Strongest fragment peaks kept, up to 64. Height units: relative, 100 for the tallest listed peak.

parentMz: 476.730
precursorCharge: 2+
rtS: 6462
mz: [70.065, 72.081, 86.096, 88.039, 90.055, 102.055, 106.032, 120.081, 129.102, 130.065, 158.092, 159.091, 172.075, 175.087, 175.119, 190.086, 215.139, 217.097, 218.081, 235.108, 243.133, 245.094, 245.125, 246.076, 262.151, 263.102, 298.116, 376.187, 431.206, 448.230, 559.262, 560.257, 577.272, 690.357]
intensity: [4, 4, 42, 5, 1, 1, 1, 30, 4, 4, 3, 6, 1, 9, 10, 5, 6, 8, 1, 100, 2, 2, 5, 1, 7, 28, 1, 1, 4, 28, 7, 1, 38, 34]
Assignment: DFLEWSR (confident, 99%)
PTMs: none; Chemical formula: C44H61N11O13; Calculated mass: 951.4450 Da; Explained intensity: 89%; Species: Helicobacter pylori; Measured neutral mass: 951.445 Da
Peak assignments: immonium L/I (86.096); a1+ (88.039); immonium E (102.055); immonium F (120.081); y1-NH3+ (158.092); immonium W (159.091); y1+ (175.119); internal LE-CO (215.139); a2+ (235.108); internal LE (243.133); b2-H2O+ (245.094); y2-NH3+ (245.125); y2+ (262.151); b2+ (263.102); b3+ (376.187); y3-NH3+ (431.206); y3+ (448.230); y4-H2O+ (559.262); y4+ (577.272); y5+ (690.357)

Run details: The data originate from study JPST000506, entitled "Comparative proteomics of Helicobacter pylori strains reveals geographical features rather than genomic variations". Experimental condition: organism: Helicobacter pylori. Proteins were cut into peptides with trypsin.